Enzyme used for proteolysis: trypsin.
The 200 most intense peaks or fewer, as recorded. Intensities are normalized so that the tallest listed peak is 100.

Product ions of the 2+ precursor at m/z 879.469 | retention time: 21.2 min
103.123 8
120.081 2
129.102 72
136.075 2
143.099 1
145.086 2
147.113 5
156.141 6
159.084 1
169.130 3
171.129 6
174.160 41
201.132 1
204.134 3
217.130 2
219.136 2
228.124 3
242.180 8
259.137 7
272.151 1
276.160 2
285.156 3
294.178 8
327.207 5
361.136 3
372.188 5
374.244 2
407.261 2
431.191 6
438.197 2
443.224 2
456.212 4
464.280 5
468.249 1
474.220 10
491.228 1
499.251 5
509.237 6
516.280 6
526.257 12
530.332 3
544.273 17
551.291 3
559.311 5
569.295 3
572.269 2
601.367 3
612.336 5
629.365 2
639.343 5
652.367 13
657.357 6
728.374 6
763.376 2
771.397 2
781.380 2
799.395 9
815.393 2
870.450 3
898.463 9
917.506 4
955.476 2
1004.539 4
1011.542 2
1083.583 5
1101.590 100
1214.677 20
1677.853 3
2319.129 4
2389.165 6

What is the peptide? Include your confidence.
#1 TASGNIIPSSTGAAK[Formyl]AVGK (90%)

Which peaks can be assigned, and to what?
- y12, 1101.590
- y1-H2O, 129.102
- y13, 1214.677
- b6, 544.273
- b6-H2O, 526.257
- b16²⁺, 728.374
- b5, 431.191
- a6, 516.280
- b7, 657.357
- b7-H2O, 639.343
- y1, 147.113
- internal-SGNI, 372.188
- y12-H2O, 1083.583
- y10, 917.506
- y11, 1004.539
- y2, 204.134
- y6, 601.367
- internal-GNI, 285.156
- y5, 530.332
- a7, 629.365
- y4, 374.244

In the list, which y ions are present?
y1, y2, y4, y5, y6, y10, y11, y12 and y13.

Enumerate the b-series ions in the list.
b5, b6, b7 and b16.